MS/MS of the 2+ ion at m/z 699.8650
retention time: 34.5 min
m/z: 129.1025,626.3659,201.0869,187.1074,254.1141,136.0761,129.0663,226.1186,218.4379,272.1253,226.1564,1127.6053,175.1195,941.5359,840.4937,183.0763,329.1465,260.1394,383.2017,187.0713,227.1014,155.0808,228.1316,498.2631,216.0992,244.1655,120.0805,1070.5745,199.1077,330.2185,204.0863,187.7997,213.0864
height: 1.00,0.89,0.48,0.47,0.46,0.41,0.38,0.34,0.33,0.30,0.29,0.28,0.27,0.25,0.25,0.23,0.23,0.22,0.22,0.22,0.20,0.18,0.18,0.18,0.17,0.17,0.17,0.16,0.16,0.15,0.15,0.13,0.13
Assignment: (ac)-ASAGETTLPERPK
Confidence in the match: very high, 99%
Precursor mass error: +0.3 ppm; Share of listed intensity explained: 56%; Bonds covered: 7 of 12; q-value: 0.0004; Source protein: glutamine--tRNA ligase (NFIA_034290, A1CYP1); Location: 2-14; Order not shown by the fragments: A1-S2, T7-L8, P9-R11, P12-K13
Explained peaks:
y1-H2O 129.1025
y5 626.3659
b2 201.0869
b3-H2O 254.1141
b3 272.1253
y2-H2O 226.1564
y10 1127.6053
y8 941.5359
y7 840.4937
b2-H2O 183.0763
b4 329.1465
internal-PER 383.2017
internal-SAG 216.0992
y2 244.1655
y9 1070.5745

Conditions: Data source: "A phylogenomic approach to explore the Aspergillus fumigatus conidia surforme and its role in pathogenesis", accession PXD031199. Recorded for this sample: material: conidial surface peptides (trypsin shaving); medium: potato dextrose agar. Peptides were produced with trypsin as the protease. Run on Q Exactive HF.